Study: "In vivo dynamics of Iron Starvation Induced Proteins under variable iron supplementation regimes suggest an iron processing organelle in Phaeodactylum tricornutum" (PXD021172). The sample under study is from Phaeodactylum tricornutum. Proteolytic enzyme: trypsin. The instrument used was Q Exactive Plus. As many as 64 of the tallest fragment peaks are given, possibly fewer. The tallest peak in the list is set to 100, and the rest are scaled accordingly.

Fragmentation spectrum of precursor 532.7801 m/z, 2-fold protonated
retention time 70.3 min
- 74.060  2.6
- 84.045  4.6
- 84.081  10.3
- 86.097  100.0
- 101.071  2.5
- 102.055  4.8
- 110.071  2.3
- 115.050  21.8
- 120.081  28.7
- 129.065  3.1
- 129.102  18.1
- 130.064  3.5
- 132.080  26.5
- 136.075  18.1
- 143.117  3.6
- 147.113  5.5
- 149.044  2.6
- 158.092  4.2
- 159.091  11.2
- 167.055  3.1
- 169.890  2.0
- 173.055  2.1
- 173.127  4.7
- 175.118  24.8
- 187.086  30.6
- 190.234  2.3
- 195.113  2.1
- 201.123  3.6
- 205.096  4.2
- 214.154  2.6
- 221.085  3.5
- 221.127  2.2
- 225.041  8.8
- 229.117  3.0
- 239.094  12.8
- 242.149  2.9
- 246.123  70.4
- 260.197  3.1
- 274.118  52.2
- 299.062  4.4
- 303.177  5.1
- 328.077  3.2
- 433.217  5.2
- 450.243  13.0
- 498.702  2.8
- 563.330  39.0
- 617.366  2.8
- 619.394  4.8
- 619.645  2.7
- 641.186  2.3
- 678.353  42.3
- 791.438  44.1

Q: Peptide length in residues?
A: 9 residues in total.

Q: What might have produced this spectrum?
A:
#1 SWIDIFGAR, very high, 99%

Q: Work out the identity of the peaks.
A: immonium L/I 86.10, internal GA-CO 101.07, immonium F 120.08, internal GA 129.07, y1-NH3 158.09, immonium W 159.09, y1 175.12, internal ID-CO 201.12, internal FG 205.10, internal ID 229.12, a2 246.12, b2 274.12, y3 303.18, y4-NH3 433.22, y4 450.24, y5 563.33, y6 678.35, y7 791.44

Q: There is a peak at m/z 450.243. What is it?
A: m/z 450.243 represents y4, namely the last 4 residues (FGAR), charge 1+.